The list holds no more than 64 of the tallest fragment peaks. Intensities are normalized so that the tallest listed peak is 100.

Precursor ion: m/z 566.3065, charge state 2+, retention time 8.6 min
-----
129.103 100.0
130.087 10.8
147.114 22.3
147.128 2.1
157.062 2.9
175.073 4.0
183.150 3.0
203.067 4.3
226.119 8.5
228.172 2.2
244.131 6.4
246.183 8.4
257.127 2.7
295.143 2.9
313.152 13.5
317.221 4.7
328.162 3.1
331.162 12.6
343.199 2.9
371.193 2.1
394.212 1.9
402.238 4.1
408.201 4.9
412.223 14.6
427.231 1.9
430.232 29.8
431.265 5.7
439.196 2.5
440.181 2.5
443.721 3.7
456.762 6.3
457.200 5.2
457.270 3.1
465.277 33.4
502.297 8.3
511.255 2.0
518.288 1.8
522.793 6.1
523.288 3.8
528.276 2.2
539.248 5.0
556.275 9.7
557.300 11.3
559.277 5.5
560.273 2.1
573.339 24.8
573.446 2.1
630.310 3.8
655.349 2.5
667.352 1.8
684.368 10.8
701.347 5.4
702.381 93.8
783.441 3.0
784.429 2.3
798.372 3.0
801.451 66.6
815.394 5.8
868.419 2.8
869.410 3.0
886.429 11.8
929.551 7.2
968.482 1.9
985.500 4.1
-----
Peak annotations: y1-18 (129.103), y1-17 (130.087), y1 (147.114), a2 (175.073), b2 (203.067), y2-18 (228.172), int. DK (244.131), y2 (246.183), int. AAN (257.127), b3-18 (313.152), y3 (317.221), int. AANA (328.162), b3 (331.162), int. DKV (343.199), int. VEAA (371.193), a4 (402.238), b8(2+) (408.201), b4-18 (412.223), b4 (430.232), y4 (431.265), b9(2+) (443.721), y9-17(2+) (456.762), y9(2+) (465.277), y5 (502.297), y10(2+) (522.793), parent-18(2+) (557.300), b5 (559.277), y6 (573.339), b6 (630.310), y7-18 (684.368), b7 (701.347), y7 (702.381), y8-18 (783.441), y8-17 (784.429), b8-17 (798.372), y8 (801.451), b8 (815.394), b9-18 (868.419), b9-17 (869.410), b9 (886.429), y9 (929.551), b10-17 (968.482), b10 (985.500)
Proposed sequence: SDKVEAANAVK - 99%
Mods: none
Molecular formula: C47H82N14O18
Theoretical neutral mass: 1130.5932 Da
Error: +4.7 ppm
Matched intensity: 89%
Bond coverage: 10 of 10
Protein: Branched-chain amino acid ABC transporter substrate-binding protein (C3Y92_17500, A0A4P6HNV8)
Location: 73-83
Measured neutral mass: 1130.598 Da
Order taken from the database: none

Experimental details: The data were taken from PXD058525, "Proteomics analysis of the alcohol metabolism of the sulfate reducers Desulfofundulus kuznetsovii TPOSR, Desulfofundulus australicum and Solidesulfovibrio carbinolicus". Proteolysis was carried out with trypsin. Acquisition details: instrument Orbitrap Exploris 480, fragmentation HCD.